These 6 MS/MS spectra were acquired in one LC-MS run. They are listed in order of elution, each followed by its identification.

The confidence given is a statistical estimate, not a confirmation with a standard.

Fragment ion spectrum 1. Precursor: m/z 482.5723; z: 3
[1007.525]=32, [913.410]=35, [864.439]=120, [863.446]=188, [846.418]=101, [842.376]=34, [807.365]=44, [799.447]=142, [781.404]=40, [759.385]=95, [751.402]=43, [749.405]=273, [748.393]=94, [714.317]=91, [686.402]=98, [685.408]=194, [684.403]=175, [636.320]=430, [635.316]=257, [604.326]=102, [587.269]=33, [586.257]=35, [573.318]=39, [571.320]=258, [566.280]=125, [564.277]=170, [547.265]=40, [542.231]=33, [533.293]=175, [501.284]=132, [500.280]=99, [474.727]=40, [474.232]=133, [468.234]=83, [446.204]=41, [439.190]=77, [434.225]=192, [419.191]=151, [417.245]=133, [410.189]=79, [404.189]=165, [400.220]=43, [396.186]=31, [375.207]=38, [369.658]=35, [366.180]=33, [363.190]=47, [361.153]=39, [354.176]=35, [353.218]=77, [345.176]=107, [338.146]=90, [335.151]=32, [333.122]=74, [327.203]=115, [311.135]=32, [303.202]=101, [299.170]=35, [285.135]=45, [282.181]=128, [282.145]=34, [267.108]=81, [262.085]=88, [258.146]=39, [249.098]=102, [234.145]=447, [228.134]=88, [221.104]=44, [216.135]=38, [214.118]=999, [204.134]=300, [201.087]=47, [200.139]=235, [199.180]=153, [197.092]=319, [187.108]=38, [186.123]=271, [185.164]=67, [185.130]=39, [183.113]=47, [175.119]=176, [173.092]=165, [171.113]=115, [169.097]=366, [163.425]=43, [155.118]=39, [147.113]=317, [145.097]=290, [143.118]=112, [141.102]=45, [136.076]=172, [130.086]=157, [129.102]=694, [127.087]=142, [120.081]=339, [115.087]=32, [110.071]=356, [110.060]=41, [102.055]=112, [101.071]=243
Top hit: TAEHFQQAVAESK
Match confidence: 99%
Alternative assignments: none
Chemical formula: C62H96N18O22
Calculated mass: 1444.6947 Da
What each peak is: 129.102 = y1-H2O, 234.145 = y2, 110.071 = H immonium, 120.081 = F immonium, 147.113 = y1, 145.097 = a2, 101.071 = Q immonium, 434.225 = y4, 533.293 = y5, 564.277 = y10-NH3++, 173.092 = b2, 130.086 = y1-NH3, 102.055 = E immonium, 345.176 = y3-H2O, 604.326 = y6, 714.317 = b6, 338.146 = AEH internal, 439.190 = b4, 363.190 = y3, 258.146 = y5-H2O++, 216.135 = y2-H2O, 586.257 = b5, 299.170 = QAV internal, 913.410 = b8, 842.376 = b7, 542.231 = EHFQ internal, 1007.525 = y9
Apparently also in the isolation window: VNLAM(ox)NVGK [z=2] - 204.134 = y2, 214.118 = b2, 303.202 = y3, 327.203 = b3, 417.245 = y4, 635.316 = y6

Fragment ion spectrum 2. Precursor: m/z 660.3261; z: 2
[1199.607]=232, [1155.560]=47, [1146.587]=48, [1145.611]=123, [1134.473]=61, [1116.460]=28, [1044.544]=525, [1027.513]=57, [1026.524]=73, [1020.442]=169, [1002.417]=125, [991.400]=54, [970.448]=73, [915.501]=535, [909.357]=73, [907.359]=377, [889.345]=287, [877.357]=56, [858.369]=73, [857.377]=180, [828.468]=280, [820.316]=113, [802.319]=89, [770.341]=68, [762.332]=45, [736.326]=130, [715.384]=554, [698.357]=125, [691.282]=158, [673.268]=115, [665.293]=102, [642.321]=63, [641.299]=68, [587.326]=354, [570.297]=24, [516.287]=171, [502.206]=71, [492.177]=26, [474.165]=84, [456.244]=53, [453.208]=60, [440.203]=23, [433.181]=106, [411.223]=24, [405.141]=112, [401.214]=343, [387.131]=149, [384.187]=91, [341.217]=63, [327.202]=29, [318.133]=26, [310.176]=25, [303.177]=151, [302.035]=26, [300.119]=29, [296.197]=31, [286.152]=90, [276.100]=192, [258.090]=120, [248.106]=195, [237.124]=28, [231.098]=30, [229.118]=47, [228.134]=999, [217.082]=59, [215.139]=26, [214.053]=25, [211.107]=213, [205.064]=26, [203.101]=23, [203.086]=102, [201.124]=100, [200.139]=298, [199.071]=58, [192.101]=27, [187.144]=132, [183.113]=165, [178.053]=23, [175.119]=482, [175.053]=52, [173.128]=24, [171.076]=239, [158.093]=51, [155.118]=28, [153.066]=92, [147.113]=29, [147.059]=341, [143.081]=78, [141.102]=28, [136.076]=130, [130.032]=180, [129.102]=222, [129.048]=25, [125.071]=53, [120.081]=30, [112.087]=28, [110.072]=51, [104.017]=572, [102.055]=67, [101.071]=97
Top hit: C[+71.0371]TESLQANVQR
Match confidence: 90%
Alternative assignments: none
What each peak is: 715.384 = y6, 915.501 = y8, 1044.544 = y9, 175.119 = y1, 587.326 = y5, 147.059 = a1, 828.468 = y7, 248.106 = a2, 276.100 = b2, 516.287 = y4, 303.177 = y2, 387.131 = b3-H2O, 698.357 = y6-NH3, 258.090 = b2-H2O, 405.141 = b3, 101.071 = Q immonium, 286.152 = y2-NH3, 474.165 = b4-H2O, 1026.524 = y9-H2O, 102.055 = E immonium, 1027.513 = y9-NH3, 158.093 = y1-NH3, 112.087 = R-NH3 immonium, 492.177 = b4, 570.297 = y5-NH3

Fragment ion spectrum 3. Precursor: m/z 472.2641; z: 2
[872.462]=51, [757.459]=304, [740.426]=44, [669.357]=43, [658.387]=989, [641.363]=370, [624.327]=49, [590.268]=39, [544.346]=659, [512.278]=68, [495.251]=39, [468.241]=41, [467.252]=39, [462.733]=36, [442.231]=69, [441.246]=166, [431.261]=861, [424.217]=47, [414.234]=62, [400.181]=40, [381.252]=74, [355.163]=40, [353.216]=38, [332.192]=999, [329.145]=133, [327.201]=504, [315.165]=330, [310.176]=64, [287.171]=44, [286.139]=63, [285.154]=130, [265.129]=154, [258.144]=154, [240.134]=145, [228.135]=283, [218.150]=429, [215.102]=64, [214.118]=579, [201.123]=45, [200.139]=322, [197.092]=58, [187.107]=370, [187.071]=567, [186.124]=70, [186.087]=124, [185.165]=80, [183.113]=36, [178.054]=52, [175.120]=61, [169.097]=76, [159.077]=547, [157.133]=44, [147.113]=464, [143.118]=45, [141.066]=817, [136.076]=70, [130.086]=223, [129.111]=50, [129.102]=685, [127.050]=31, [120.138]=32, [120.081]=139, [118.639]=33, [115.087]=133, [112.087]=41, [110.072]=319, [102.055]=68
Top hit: ADVNLVNAK
Match confidence: 99%
Alternative assignments: none
Chemical formula: C40H70N12O14
Calculated mass: 942.5134 Da
What each peak is: 332.192 = y3, 658.387 = y6, 431.261 = y4, 129.102 = y1-H2O, 544.346 = y5, 214.118 = VN internal, 187.071 = b2, 159.077 = a2, 327.201 = VNL internal, 147.113 = y1, 218.150 = y2, 187.107 = DV-CO internal, 641.363 = y6-NH3, 315.165 = y3-NH3, 200.139 = y2-H2O, 757.459 = y7, 228.135 = NL internal, 130.086 = y1-NH3, 441.246 = NLVN internal, 258.144 = a3, 329.145 = DVN internal, 285.154 = VNA internal, 186.087 = NA internal, 186.124 = VN-CO internal, 442.231 = DVNL internal, 215.102 = DV internal, 286.139 = b3, 414.234 = y4-NH3, 201.123 = y2-NH3, 740.426 = y7-NH3, 400.181 = b4, 495.251 = b5-H2O

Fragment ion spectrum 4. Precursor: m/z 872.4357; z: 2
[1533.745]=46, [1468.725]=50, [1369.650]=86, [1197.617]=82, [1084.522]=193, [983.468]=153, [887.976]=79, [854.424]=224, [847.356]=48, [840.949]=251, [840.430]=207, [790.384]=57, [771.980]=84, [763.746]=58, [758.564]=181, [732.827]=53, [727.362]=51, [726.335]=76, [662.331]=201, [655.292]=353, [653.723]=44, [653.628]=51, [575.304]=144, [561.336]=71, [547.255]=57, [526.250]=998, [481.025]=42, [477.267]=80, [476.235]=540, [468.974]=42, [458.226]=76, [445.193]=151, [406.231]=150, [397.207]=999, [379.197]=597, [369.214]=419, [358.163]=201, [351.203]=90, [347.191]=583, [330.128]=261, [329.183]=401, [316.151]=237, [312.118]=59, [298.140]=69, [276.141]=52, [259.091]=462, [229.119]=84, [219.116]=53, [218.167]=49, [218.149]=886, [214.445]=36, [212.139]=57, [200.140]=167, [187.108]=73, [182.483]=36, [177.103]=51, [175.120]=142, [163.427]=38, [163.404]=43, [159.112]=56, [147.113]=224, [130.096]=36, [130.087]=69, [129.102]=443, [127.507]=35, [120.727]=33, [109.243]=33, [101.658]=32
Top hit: KM(ox)VGDITGAQSYASTAK
Match confidence: 99%
Alternative assignments: none
Chemical formula: C73H122N20O27S
Calculated mass: 1742.8509 Da
What each peak is: 218.149 = y2, 129.102 = y1-H2O, 147.113 = y1, 840.430 = precursor-CH4SO++, 1084.522 = y11, 200.140 = y2-H2O, 983.468 = y10, 406.231 = y4, 1369.650 = y14, 1197.617 = y12, 477.267 = y5, 130.087 = y1-NH3, 790.384 = b16-H2O++, 212.139 = b2-CH4SO, 547.255 = b5, 276.141 = b2, 727.362 = y7, 1468.725 = y15, 1533.745 = b16-CH4SO

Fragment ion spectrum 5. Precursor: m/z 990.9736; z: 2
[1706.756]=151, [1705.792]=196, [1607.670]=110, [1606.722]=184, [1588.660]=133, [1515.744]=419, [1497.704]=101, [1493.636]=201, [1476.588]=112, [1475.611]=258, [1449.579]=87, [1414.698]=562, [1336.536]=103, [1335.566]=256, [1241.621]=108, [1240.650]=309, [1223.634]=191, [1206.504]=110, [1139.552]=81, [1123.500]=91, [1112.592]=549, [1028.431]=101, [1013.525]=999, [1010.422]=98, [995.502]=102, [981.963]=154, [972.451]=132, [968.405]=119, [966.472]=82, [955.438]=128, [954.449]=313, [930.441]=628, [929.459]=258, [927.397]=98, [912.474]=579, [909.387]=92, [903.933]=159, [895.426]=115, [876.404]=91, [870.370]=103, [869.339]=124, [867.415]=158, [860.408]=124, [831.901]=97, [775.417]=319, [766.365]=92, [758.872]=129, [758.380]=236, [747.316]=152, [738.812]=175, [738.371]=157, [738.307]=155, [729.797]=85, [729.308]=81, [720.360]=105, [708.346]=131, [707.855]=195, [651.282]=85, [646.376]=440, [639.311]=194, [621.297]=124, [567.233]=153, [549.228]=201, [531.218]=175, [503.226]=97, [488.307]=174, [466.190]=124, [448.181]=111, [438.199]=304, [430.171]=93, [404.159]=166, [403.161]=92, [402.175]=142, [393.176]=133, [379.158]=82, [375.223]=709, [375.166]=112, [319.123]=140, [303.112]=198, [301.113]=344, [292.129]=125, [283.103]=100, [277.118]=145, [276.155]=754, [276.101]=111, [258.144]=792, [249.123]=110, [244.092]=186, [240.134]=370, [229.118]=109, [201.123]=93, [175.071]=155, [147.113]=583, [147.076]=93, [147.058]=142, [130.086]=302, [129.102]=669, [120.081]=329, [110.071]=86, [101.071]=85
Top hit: SSSGFTC[+71.0371]QVTHEGTIVEK
Match confidence: 90%
Alternative assignments: none
What each peak is: 1013.525 = y9, 258.144 = y2-H2O, 276.155 = y2, 375.223 = y3, 129.102 = y1-H2O, 147.113 = y1, 912.474 = y8, 1414.698 = y12, 1112.592 = y10, 646.376 = y6, 1515.744 = y13, 301.113 = b4-H2O, 120.081 = F immonium, 775.417 = y7, 1240.650 = y11, 438.199 = a5, 130.086 = y1-NH3, 1475.611 = b14-H2O, 1335.566 = b12, 758.380 = y13++, 1493.636 = b14, 549.228 = b6-H2O, 303.112 = C[+71.0371]Q internal, 1705.792 = b16, 707.855 = y12++, 1223.634 = y11-NH3, 244.092 = b3-H2O, 1606.722 = b15, 738.812 = b14-NH3++, 488.307 = y4, 404.159 = TC[+71.0371]Q internal, 903.933 = y16++, 738.307 = b14-H2O++, 175.071 = b2, 981.963 = precursor-H2O++, 567.233 = b6, 747.316 = b14++, 319.123 = b4, 393.176 = SGFT internal, 292.129 = SGF internal, 869.339 = b8, 860.408 = y15++, 466.190 = b5, 968.405 = b9, 895.426 = y16-NH3++, 1476.588 = b14-NH3, 276.101 = TC[+71.0371] internal, 448.181 = b5-H2O, 1206.504 = b11, 249.123 = FT internal, 229.118 = VE internal, 995.502 = y9-H2O, 831.901 = y14++, 503.226 = TC[+71.0371]QV internal, 201.123 = VT internal, 147.076 = a2, 909.387 = b17-NH3++, 110.071 = H immonium, 101.071 = Q immonium, 379.158 = SSGF internal

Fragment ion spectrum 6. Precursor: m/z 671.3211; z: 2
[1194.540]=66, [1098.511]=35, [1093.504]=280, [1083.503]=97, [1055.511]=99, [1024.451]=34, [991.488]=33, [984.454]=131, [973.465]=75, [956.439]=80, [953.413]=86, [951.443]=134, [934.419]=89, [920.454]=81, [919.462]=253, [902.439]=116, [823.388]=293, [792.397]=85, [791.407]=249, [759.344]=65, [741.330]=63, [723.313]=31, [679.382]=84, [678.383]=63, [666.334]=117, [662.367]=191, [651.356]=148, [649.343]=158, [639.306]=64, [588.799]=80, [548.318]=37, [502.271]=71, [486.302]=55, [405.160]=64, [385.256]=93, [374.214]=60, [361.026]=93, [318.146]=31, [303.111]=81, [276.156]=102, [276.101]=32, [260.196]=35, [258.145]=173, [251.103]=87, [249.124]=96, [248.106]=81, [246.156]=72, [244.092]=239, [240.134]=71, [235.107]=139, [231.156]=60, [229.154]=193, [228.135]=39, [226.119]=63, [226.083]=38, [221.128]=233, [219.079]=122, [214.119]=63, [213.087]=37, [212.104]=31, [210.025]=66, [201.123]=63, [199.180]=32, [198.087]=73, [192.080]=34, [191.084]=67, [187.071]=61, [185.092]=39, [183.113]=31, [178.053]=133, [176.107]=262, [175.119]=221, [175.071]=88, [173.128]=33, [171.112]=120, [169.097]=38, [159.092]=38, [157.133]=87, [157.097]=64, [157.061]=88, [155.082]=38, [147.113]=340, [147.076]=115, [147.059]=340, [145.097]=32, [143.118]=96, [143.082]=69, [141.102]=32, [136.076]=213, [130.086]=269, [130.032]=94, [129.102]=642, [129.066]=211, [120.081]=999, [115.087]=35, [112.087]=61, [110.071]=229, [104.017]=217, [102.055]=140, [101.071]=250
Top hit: FTC[+71.0371]QENYRPI
Match confidence: 90%
Alternative assignments: none
What each peak is: 120.081 = F immonium, 1093.504 = y8, 919.462 = y7, 101.071 = Q immonium, 791.407 = y6, 221.128 = a2, 136.076 = Y immonium, 229.154 = y2, 662.367 = y5, 102.055 = E immonium, 902.439 = y7-NH3, 249.124 = b2, 385.256 = y3, 1194.540 = y9, 405.160 = b3-H2O, 112.087 = R-NH3 immonium, 548.318 = y4

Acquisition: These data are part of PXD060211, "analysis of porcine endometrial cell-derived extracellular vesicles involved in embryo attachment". Organism of origin: Sus scrofa domesticus. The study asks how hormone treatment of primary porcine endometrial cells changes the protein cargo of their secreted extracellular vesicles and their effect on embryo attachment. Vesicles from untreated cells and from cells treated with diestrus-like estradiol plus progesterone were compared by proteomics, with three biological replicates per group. EVs isolated from serum-free conditioned medium of primary endometrial cells; proteins separated by 12.5% SDS-PAGE, in-gel trypsin digestion; nano-RP C18 LC (100 min gradient) on Q Exactive Plus, DDA; emPAI quantification. Experimental condition: strain: primary endometrial cells; material: extracellular vesicles from cell culture medium; medium: DMEM without fetal bovine serum. Digest: trypsin.